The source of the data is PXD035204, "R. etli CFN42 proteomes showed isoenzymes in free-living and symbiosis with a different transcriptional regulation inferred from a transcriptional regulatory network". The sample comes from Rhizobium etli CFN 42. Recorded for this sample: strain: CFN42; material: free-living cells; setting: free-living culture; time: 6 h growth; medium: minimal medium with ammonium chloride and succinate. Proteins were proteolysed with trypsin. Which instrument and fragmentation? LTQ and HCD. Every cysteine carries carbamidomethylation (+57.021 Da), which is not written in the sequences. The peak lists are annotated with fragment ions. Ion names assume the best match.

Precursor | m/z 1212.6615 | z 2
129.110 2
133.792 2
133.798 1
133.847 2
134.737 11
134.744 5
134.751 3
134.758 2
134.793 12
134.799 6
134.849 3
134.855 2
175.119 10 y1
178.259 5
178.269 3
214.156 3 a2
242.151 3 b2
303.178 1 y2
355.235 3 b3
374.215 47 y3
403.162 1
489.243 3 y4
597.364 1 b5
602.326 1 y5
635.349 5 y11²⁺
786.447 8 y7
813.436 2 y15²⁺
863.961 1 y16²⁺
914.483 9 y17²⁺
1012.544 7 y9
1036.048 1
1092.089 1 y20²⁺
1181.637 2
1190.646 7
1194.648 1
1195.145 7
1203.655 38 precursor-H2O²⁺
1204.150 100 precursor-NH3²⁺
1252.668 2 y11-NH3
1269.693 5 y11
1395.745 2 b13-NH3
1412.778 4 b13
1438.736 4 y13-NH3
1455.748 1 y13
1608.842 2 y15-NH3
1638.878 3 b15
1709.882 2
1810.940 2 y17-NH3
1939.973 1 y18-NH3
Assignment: QILLETTGLGETRPEAIIDAQR 99%
Calculated mass: 2423.3020 Da
Error: +2.7 ppm
Backbone bonds with an ion: 14 of 21
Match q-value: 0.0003
Neutral mass: 2423.308 Da
Stretches of unproven order: Q1-I2, L4-E5, G8-L9, G10-E11, T12-R13, P14-E15, A16-I17